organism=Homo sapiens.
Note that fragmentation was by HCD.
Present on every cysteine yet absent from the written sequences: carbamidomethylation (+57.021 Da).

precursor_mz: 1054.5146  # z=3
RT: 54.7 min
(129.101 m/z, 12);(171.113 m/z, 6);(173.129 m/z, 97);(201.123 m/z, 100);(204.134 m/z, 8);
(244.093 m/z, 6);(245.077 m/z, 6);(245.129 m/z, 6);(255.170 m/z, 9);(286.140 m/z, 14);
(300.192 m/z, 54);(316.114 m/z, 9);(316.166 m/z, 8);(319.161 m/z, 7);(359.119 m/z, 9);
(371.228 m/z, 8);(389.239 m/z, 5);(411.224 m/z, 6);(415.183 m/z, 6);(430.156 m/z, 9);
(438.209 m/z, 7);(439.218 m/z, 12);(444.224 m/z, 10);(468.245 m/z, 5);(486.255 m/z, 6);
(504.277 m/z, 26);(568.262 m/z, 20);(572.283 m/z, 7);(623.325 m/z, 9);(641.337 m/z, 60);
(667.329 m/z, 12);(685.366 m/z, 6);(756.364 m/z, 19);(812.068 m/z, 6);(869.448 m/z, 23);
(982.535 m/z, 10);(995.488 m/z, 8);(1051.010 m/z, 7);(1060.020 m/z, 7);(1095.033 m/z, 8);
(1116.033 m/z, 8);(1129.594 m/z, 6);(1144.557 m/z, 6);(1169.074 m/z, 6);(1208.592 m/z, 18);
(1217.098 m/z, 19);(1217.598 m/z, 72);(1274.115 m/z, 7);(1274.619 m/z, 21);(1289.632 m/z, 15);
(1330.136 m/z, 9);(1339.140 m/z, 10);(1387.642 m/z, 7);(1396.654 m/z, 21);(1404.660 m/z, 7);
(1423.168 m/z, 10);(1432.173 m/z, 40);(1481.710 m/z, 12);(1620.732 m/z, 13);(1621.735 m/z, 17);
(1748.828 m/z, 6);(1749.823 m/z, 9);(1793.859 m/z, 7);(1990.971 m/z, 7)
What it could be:
- SLVADENPFAQGALKSEDCFILDHGKDGK 0.99
Formula: C137H213N37O47S
Calculated monoisotopic mass: 3160.5135 Da
Intensity explained: 73%
Bonds covered: 20 of 28
Source protein: Gelsolin (GSN, P06396)
Protein positions: 313-341
Species: Homo sapiens
Measured neutral mass: 3160.522 Da
Stretches of unproven order: S1-L2, P8-F9, A10-Q11, G12-L14, S16-E17, G25-K26, G28-K29
Peak identities:
(129.101 m/z, 12) <y(1)-H2O>;(171.113 m/z, 6) <internal-VA>;(173.129 m/z, 97) <a(2)>;(201.123 m/z, 100) <b(2)>;(204.134 m/z, 8) <y(2)>;
(244.093 m/z, 6) <internal-EN>;(245.077 m/z, 6) <internal-DE>;(245.129 m/z, 6) <internal-PF>;(255.170 m/z, 9) <?>;(286.140 m/z, 14) <internal-VAD>;
(300.192 m/z, 54) <b(3)>;(316.114 m/z, 9) <internal-ADE>;(316.166 m/z, 8) <internal-PFA>;(319.161 m/z, 7) <y(3)>;(359.119 m/z, 9) <internal-DEN>;
(371.228 m/z, 8) <b(4)>;(389.239 m/z, 5) <?>;(411.224 m/z, 6) <?>;(415.183 m/z, 6) <internal-VADE>;(430.156 m/z, 9) <internal-ADEN>;
(438.209 m/z, 7) <internal-DHGK>;(439.218 m/z, 12) <?>;(444.224 m/z, 10) <internal-PFAQ>;(468.245 m/z, 5) <b(5)-H2O>;(486.255 m/z, 6) <b(5)>;
(504.277 m/z, 26) <y(5)>;(568.262 m/z, 20) <?>;(572.283 m/z, 7) <internal-PFAQGA>;(623.325 m/z, 9) <y(6)-H2O>;(641.337 m/z, 60) <y(6)>;
(667.329 m/z, 12) <?>;(685.366 m/z, 6) <?>;(756.364 m/z, 19) <y(7)>;(812.068 m/z, 6) <?>;(869.448 m/z, 23) <y(8)>;
(982.535 m/z, 10) <y(9)>;(995.488 m/z, 8) <y(18)²⁺>;(1051.010 m/z, 7) <y(19)-NH3²⁺>;(1060.020 m/z, 7) <?>;(1095.033 m/z, 8) <y(20)²⁺>;
(1116.033 m/z, 8) <?>;(1129.594 m/z, 6) <y(10)>;(1144.557 m/z, 6) <?>;(1169.074 m/z, 6) <?>;(1208.592 m/z, 18) <y(22)-NH3²⁺>;
(1217.098 m/z, 19) <y(22)²⁺>;(1217.598 m/z, 72) <?>;(1274.115 m/z, 7) <y(23)²⁺>;(1274.619 m/z, 21) <y(23)²⁺ M+1>;(1289.632 m/z, 15) <y(11)>;
(1330.136 m/z, 9) <y(24)-NH3²⁺>;(1339.140 m/z, 10) <?>;(1387.642 m/z, 7) <y(12)-NH3>;(1396.654 m/z, 21) <?>;(1404.660 m/z, 7) <y(12)>;
(1423.168 m/z, 10) <y(26)-NH3²⁺>;(1432.173 m/z, 40) <?>;(1481.710 m/z, 12) <?>;(1620.732 m/z, 13) <y(14)>;(1621.735 m/z, 17) <y(14) M+1>;
(1748.828 m/z, 6) <y(15)>;(1749.823 m/z, 9) <y(15) M+1>;(1793.859 m/z, 7) <?>;(1990.971 m/z, 7) <?>